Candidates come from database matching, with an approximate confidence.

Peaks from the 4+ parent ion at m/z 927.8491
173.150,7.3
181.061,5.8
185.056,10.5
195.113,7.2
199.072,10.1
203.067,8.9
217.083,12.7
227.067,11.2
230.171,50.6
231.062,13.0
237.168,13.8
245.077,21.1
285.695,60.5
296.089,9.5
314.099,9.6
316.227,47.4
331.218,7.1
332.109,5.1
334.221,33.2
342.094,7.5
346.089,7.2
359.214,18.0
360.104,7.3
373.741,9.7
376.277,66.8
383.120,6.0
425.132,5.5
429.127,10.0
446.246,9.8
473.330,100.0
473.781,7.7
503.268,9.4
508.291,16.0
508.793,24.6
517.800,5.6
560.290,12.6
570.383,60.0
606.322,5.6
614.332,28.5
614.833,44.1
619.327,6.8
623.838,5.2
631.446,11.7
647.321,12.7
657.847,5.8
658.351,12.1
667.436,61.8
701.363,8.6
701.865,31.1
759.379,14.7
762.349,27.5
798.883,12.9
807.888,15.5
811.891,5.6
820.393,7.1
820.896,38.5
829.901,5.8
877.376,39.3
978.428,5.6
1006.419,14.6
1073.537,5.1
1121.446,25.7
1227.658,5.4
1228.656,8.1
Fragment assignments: no assignments
Leading candidate: no confident match
Observed mass: 3707.367 Da

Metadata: The sample is from Mus musculus. Conditions of this sample: strain: C57BL/6J; material: pancreatic islets.